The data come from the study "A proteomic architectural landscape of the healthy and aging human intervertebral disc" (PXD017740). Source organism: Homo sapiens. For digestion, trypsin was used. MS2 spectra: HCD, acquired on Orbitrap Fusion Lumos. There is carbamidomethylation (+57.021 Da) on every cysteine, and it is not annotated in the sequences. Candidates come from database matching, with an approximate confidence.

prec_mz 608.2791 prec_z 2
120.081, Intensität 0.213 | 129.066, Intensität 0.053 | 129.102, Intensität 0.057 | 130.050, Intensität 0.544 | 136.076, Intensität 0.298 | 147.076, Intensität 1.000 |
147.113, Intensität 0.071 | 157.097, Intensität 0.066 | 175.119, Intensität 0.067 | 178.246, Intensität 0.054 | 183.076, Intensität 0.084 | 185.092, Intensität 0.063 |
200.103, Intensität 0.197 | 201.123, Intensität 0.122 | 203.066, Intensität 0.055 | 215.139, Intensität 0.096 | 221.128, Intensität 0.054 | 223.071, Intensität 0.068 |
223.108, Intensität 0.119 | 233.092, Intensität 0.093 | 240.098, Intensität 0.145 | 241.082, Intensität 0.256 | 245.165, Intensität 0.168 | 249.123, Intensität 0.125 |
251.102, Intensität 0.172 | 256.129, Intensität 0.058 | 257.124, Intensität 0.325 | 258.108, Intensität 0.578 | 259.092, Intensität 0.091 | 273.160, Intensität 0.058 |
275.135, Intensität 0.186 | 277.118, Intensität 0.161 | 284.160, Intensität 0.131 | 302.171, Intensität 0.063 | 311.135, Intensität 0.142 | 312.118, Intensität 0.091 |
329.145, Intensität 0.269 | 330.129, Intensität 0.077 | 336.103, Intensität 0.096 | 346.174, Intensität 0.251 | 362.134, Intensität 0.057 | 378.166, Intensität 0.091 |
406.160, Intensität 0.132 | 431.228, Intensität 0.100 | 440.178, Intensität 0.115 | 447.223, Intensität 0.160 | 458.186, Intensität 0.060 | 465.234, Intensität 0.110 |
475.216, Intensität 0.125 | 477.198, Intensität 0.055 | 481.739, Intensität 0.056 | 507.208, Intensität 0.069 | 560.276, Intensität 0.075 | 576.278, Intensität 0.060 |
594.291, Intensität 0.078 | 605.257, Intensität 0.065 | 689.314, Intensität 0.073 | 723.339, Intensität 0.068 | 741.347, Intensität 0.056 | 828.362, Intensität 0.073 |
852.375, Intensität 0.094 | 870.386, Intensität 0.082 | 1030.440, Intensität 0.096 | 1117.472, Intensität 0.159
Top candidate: YSLTFEEAQQ (99%)
Modified residues: none
Chemical formula: C54H78N12O20
Error: -1.6 ppm
Share of listed intensity explained: 76%
Cleavages seen: 7 of 9
Cleavage: one end was not made by the enzyme
Stretches of unproven order: Y1-S2, F5-E6
Ions assigned:
imm(F) 120.081
y_1-H2O 129.066
y_1-NH3 130.050
imm(Y) 136.076
y_1 147.076
internal AQ 200.103
internal SL 201.123
internal LT 215.139
internal TF-CO 221.128
a_2 223.108
b_2-H2O 233.092
internal EE-H2O 241.082
internal TF 249.123
b_2 251.102
y_2-H2O 257.124
y_2-NH3 258.108
internal EE 259.092
y_2 275.135
internal FE 277.118
internal SLT-H2O 284.160
internal SLT 302.171
internal EEA-H2O 312.118
y_3-NH3 329.145
internal EEA 330.129
y_3 346.174
internal TFE 378.166
internal FEE 406.160
b_4-H2O 447.223
y_4-NH3 458.186
b_4 465.234
y_4 475.216
internal FEEA 477.198
internal TFEE 507.208
b_5-H2O 594.291
b_6-H2O 723.339
b_6 741.347
y_7 852.375
b_7 870.386